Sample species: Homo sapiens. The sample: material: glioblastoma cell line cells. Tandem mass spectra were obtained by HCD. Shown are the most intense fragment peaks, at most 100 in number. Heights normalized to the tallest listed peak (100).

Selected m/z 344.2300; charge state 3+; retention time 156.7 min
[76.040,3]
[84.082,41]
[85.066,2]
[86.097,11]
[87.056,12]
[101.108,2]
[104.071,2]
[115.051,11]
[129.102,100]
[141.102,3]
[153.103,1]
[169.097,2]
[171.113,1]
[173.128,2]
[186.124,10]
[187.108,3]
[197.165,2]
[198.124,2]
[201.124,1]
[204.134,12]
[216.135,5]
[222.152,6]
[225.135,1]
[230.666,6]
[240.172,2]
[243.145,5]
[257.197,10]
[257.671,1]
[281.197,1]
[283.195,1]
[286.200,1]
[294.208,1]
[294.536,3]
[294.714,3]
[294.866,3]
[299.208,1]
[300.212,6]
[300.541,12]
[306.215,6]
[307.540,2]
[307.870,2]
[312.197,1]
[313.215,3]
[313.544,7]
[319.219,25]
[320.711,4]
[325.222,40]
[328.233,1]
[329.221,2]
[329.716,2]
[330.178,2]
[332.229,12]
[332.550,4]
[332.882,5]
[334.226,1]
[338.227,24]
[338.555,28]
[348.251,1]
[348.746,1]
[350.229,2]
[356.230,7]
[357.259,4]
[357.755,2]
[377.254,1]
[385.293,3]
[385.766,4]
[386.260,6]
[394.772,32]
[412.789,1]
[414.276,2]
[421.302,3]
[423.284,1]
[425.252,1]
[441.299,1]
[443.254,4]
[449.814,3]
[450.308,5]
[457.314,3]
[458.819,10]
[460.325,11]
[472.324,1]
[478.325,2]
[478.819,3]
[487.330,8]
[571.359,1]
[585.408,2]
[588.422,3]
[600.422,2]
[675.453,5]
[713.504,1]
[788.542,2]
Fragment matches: 76.040 y1 | 204.134 y2 | 332.229 y3 | 460.325 y4 | 230.666 y4(2+) | 588.422 y5 | 294.714 y5(2+) | 675.453 y6 | 338.227 y6(2+) | 788.542 y7 | 394.772 y7(2+) | 458.819 y8(2+) | 306.215 y8(3+) | 487.330 y9(2+) | 325.222 y9(3+) | 115.051 b2 | 243.145 b3 | 356.230 b4 | 571.359 b6 | 350.229 b7(2+) | 414.276 b8(2+) | 478.325 b9(2+) | 186.124 y2-18 | 187.108 y2-17 | 222.152 y4-17(2+) | 286.200 y5-17(2+) | 329.221 y6-18(2+) | 329.716 y6-17(2+) | 385.766 y7-18(2+) | 386.260 y7-17(2+) | 449.814 y8-18(2+) | 450.308 y8-17(2+) | 478.819 y9-17(2+) | 225.135 b3-18 | 425.252 b5-18 | 87.056 a2 | 328.233 a4 | 338.555 parent-17(3+) | 173.128 internal LS-28 | 198.124 internal SK-18 | 201.124 internal LS | 216.135 internal SK | 257.197 internal KK | 299.208 internal GKL | 385.293 internal KKK | 457.314 internal KLSK | 472.324 internal SKKK | 84.082 immonium K-17 | 86.097 immonium L/I | 101.108 immonium K
Possible identities:
* GGKLSKKKKG: 99%
Theoretical neutral mass: 1029.6659 Da
Bond coverage: 9 of 9
Protein match: Brain acid soluble protein 1 (BASP1, P80723)
Location: 2-11
Precursor neutral mass: 1029.668 Da
Stretches of unproven order: none